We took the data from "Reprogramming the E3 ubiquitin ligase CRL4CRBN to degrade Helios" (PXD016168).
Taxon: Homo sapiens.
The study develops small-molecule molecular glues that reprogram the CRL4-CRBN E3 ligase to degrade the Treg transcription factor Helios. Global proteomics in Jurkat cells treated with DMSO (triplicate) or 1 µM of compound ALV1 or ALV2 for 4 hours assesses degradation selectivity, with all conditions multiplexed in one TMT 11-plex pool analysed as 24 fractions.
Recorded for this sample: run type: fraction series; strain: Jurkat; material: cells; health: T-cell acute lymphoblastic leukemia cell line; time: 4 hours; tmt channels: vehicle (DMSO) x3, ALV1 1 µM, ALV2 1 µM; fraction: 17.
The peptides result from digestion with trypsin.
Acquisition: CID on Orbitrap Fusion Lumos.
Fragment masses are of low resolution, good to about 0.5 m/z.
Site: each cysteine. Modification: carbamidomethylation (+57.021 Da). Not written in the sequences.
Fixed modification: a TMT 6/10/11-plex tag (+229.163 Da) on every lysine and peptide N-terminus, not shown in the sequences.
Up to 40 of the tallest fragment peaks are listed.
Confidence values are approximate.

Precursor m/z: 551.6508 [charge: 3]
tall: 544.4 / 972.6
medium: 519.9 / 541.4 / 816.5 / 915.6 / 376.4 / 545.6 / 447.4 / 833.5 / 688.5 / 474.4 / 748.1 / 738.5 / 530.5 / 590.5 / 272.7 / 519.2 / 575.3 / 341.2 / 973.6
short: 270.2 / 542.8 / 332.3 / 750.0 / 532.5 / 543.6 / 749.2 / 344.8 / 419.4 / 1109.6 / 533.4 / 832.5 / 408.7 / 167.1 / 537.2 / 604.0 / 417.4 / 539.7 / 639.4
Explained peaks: 376.4 is y1 +K, 447.4 is y2 +A, 544.4 is y3 +P, 272.7 is y3++, 341.2 is y4++ +H, 738.5 is y5 +G, 419.4 is y6++ +V, 590.5 is y9++ +TIQ, 474.4 is b2 +ED, 575.3 is b3 +T, 688.5 is b4 +I, 816.5 is b5 +Q, 408.7 is b5++, 915.6 is b6 +V, 972.6 is b7 +G, 1109.6 is b8 +H, 604.0 is b9++ +P, 545.6 is y3 13C, 973.6 is b7 13C
Candidate: EDTIQVGHPAK (0.99)
PTMs: only the fixed ones
Formula: C67[13C]8H123N17[15N]2O22
Mass error: +0.4 ppm
Backbone bonds with an ion: 9 of 10
Protein: EF-hand calcium-binding domain-containing protein 4B (CRACR2A, Q9BSW2)
Order taken from the database: E1-D2